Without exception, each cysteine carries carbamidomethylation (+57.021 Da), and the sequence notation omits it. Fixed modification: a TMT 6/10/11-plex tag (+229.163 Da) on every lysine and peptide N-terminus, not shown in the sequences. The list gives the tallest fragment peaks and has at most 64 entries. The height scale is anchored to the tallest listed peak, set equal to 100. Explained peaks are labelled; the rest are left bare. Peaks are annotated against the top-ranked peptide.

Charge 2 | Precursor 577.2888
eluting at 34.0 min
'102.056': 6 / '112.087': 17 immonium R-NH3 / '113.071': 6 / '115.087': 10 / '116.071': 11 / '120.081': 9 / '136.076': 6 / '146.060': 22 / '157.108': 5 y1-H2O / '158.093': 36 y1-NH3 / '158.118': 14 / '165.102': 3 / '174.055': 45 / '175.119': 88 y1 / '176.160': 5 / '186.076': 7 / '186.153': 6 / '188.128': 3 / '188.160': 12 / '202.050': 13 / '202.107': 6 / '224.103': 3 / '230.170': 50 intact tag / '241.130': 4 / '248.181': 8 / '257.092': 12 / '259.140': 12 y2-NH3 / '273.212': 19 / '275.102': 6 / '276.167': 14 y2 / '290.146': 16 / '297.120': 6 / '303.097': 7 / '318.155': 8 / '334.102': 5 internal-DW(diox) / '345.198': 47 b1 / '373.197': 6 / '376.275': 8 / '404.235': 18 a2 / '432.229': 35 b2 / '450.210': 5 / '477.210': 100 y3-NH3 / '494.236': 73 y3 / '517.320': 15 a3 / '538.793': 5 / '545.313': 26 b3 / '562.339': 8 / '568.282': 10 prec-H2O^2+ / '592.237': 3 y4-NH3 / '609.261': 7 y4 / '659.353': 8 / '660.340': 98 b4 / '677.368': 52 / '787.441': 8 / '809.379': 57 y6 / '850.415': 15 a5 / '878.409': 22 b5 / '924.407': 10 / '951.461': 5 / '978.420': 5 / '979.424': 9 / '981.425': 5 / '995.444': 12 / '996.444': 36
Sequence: DSLDW(diox)TR (0.90)
Modifications: dioxidation on W5
Molecular formula: C46[13C]4H77N12[15N]O18
Calculated monoisotopic mass: 1152.5614 Da

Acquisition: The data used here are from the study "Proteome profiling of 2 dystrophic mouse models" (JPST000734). Material from Mus musculus was analysed. Recorded for this sample: strain: C57BL/6 background; material: tibialis anterior muscle; health: mixed: healthy and Duchenne muscular dystrophy models; multiplexed genotypes: wild type, mdx, mdx52 (3 mice each); fraction: IEF fraction 17. Digestion enzyme: trypsin. For these measurements the instrument was Q Exactive and fragmentation was done by HCD.